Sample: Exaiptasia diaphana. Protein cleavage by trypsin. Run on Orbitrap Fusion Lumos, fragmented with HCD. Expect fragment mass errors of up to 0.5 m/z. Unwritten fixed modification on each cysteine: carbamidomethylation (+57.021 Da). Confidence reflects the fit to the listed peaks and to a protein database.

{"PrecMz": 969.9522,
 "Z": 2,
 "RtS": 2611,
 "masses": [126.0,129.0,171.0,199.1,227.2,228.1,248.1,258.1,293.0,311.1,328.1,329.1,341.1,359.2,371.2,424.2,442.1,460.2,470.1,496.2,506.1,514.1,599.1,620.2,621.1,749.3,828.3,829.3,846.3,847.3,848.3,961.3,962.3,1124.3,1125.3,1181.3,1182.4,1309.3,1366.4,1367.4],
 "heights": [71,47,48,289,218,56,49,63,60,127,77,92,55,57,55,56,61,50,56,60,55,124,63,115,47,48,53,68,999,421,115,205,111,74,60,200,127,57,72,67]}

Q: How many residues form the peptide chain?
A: It contains 19 residues.

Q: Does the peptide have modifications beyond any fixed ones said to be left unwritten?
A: No.

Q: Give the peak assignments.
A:
| m/z | ion |
|---|---|
| 248.1 | y2 +TK |
| 506.1 | y4 +EE |
| 620.2 | y5 +N |
| 749.3 | y6 +E |
| 846.3 | y7 +P |
| 1124.3 | y9 +YD |
| 1181.3 | y10 +G |
| 1309.3 | y12 +GA |
| 1366.4 | y13 +G |
| 227.2 | b2 +LI |
| 328.1 | b3 +T |
| 129.0 | y1-H2O |
| 828.3 | y7-H2O |
| 829.3 | y7-NH3 |
| 311.1 | b3-NH3 |
| 199.1 | a2 |
| 621.1 | y5 13C |
| 847.3 | y7 13C |
| 1125.3 | y9 13C |
| 1182.4 | y10 13C |
| 1367.4 | y13 13C |

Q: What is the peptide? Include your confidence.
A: LITSSAGGAGYDPENEETK
Assignment confidence: confident, 99%

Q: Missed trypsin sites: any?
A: It has none.

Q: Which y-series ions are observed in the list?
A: y2, y4, y5, y6, y7, y9, y10, y12 and y13.

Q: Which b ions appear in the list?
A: b2 and b3.